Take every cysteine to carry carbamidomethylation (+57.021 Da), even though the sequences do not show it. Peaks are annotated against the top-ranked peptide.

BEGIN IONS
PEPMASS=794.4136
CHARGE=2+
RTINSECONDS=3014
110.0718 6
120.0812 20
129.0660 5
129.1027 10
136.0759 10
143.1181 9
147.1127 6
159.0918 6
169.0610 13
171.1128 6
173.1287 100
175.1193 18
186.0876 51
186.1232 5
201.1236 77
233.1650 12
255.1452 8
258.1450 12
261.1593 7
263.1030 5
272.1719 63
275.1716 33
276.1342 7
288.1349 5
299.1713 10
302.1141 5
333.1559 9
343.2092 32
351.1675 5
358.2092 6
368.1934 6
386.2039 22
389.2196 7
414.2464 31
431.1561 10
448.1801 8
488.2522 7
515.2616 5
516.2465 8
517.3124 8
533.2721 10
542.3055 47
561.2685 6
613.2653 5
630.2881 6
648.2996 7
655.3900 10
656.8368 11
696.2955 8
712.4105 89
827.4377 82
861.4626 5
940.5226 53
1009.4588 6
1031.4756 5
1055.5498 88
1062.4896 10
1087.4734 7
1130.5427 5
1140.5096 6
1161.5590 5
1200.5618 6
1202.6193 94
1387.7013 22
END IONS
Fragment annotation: imm(F) at 120.0812; int LG-CO at 143.1181; int LG at 171.1128; a2 at 173.1287; y1 at 175.1193; int GQ at 186.0876; b2 at 201.1236; y2-NH3 at 255.1452; b3 at 258.1450; int FN[Deamidated] at 263.1030; y2 at 272.1719; int QF at 276.1342; int LGQ at 299.1713; int GQF at 333.1559; y3 at 343.2092; a4 at 358.2092; b4-H2O at 368.1934; b4 at 386.2039; y4 at 414.2464; int GQFN[Deamidated] at 448.1801; b5-H2O at 515.2616; b5-NH3 at 516.2465; b5 at 533.2721; y5 at 542.3055; b6-H2O at 630.2881; b6 at 648.2996; y6 at 655.3900; y12-H2O^2 at 656.8368; y7 at 712.4105; y8 at 827.4377; y9 at 940.5226; y10 at 1055.5498; y11 at 1202.6193; y13 at 1387.7013
Proposed peptide: SLGQFN[Deamidated]LDGIQAAPR 99%
PTMs: deamidation on N6
Error: +4.6 ppm
Share of listed intensity explained: 82%
Backbone bonds with an ion: 13 of 14
Source protein: Chaperone protein DnaK (dnaK, Q7N8Y4)
Residues the ladder does not order: S1-L2

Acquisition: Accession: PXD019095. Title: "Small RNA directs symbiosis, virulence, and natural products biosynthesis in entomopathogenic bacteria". Sample species: Photorhabdus laumondii. Cleaved with trypsin. Spectra were acquired on Q Exactive.